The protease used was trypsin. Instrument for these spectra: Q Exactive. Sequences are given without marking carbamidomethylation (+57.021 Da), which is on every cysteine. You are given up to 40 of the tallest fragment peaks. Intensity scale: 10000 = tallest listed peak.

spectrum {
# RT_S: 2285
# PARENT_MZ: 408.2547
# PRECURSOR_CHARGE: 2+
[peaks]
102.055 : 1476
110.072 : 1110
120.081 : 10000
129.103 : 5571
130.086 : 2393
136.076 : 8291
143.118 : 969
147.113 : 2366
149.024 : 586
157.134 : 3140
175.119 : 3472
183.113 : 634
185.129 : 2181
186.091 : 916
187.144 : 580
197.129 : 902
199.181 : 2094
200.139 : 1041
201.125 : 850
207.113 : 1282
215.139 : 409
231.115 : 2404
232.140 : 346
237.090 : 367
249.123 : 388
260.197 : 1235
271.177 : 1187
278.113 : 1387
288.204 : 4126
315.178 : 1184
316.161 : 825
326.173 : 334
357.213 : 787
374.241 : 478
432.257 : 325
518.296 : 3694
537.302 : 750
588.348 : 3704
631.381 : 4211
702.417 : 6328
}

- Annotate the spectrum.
  102.055  immonium E
157.134  a2
175.119  y1
185.129  b2
271.177  y2-NH3
288.204  y2
518.296  y4
631.381  y5
702.417  y6

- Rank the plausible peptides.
  1) IAITEIR, probability 99%

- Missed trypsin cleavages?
  The peptide contains none.

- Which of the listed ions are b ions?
  b2.